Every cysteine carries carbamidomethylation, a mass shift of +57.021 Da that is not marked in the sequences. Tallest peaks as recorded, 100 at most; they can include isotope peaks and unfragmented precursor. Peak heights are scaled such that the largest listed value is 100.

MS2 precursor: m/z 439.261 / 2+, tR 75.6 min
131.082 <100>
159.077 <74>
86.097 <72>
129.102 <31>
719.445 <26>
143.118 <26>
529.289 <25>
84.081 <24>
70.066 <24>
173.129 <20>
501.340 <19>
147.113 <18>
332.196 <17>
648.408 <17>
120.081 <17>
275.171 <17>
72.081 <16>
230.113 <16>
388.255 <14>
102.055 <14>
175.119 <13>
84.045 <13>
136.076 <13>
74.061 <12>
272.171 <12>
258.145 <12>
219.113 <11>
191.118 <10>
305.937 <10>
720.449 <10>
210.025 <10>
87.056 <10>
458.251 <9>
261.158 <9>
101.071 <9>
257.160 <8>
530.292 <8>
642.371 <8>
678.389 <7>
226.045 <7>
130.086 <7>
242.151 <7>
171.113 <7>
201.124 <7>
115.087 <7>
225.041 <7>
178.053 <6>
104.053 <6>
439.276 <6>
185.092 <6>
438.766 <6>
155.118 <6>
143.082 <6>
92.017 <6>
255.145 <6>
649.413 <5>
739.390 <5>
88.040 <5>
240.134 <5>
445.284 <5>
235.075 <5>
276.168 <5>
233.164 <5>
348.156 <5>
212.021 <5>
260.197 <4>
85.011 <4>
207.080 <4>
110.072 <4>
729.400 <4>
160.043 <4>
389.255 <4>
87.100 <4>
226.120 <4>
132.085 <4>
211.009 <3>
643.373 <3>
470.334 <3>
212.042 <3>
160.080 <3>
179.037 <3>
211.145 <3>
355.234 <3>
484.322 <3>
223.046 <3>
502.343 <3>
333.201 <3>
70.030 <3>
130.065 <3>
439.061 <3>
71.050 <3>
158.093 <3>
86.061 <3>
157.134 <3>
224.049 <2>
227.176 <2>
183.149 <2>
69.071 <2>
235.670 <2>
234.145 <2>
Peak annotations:
ion	m/z
y(1) +K	147.11
y(2) +Q	275.17
y(3) +L	388.26
y(4) +L	501.34
y(5) +F	648.41
y(6) +A	719.45
b(2) +SA	159.08
b(3) +A	230.11
y(1)-18	129.10
y(1)-17	130.09
y(2)-18	257.16
y(2)-17	258.15
a(2)	131.08
internal AA-28	115.09
internal AA	143.08
internal AF-28	191.12
internal AF	219.11
internal LL	227.18
internal FL-28	233.16
internal LQ	242.15
internal FL	261.16
internal AFL	332.20
internal LLQ	355.23
internal AFLL	445.28
immonium Q-17	84.05
immonium K-17	84.08
immonium L/I	86.10
immonium Q	101.07
immonium F	120.08
immonium L/I isotope	87.10
a(2) isotope	132.09
b(2) isotope	160.08
internal AFL isotope	333.20
y(3) isotope	389.26
y(4) isotope	502.34
y(5) isotope	649.41
y(6) isotope	720.45
Best candidate: SAAFLLQK
Confidence: 0.99
Runners-up: none found
Bond coverage: 6 of 7; Protein match: Beta-glucuronidase (gus, Q93VY4); Position in protein: 579-586; Order taken from the database: S1-A2

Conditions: The sample analysed here came from Arabidopsis thaliana. Digestion: trypsin. The experiment used Q Exactive Plus as its mass spectrometer.